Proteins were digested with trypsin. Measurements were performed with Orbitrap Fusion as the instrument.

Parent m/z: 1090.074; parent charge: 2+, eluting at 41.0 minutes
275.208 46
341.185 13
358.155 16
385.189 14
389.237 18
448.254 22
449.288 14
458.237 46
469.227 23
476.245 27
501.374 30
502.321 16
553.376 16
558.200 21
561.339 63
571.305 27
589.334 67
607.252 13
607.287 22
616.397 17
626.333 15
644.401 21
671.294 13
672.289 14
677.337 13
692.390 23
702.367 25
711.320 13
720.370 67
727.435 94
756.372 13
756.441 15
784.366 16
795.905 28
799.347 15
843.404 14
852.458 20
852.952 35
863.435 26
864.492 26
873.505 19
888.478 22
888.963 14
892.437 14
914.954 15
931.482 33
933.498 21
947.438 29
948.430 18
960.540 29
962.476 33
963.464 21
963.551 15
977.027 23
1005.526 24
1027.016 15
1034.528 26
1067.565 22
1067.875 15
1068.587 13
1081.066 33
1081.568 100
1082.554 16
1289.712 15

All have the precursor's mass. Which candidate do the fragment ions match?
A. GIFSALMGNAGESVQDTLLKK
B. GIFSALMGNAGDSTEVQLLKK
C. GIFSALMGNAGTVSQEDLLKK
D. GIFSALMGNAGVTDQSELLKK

GIFSALMGNAGTVSQEDLLKK, listed as C. Looking at matched b and y ions, we get 9 for A, 9 for B, 12 for C and 10 for D.

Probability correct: 99%
What each peak is:
mz,ion
275.21,y2
448.25,a5
458.24,b5-H2O
476.25,b5
501.37,y4
561.34,a6
589.33,b6
616.40,y5
702.37,b7-H2O
720.37,b7
727.44,y6-H2O
795.91,y15²⁺
852.46,y16²⁺
852.95,y16²⁺ M+1
873.51,y7
931.48,y18²⁺
960.54,y8
962.48,b10
1081.07,precursor-H2O²⁺
1081.57,precursor-NH3²⁺